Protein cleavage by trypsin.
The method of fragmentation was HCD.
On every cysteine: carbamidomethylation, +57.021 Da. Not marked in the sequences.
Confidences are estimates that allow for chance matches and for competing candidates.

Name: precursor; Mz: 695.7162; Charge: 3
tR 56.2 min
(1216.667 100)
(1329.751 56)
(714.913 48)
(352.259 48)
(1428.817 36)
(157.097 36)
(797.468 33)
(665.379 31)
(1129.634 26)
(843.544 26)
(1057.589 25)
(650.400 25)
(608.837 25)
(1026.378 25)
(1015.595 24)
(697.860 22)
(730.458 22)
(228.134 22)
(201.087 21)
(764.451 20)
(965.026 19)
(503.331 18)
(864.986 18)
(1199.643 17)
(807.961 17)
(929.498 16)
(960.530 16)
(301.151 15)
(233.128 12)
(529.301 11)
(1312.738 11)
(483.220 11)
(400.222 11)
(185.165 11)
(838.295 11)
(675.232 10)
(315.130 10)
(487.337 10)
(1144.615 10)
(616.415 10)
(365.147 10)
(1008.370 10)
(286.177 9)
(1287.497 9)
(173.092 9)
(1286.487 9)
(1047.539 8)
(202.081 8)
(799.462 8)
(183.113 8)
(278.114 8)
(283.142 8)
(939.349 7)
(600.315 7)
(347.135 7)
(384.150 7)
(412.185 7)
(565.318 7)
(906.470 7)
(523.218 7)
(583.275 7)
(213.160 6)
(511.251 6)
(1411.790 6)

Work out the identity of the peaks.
{"b2": 157.097, "internal-AE-CO": 173.092, "internal-VI-CO": 185.165, "internal-AE": 201.087, "internal-NS": 202.081, "internal-VI": 213.160, "b3": 228.134, "internal-NSV-H2O": 283.142, "internal-SVV": 286.177, "internal-NSV": 301.151, "internal-AEN": 315.130, "internal-NSVV": 400.222, "y4": 503.331, "y10²⁺": 565.318, "y11²⁺": 608.837, "y5": 616.415, "y12²⁺": 665.379, "y13²⁺": 714.913, "y6": 730.458, "y14²⁺": 764.451, "y15²⁺": 807.961, "y7": 843.544, "y16²⁺": 864.986, "y17²⁺": 929.498, "y18²⁺": 965.026, "y9": 1015.595, "y10": 1129.634, "y11-NH3": 1199.643, "y11": 1216.667, "y12": 1329.751, "y13-NH3": 1411.790, "y13": 1428.817}

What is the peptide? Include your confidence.
GVAENSVVISNGDINLSLRK
Reliability: 0.99

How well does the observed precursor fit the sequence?
That is an error of +2.0 ppm, since the calculated m/z is 695.7148.

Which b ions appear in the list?
b2 and b3.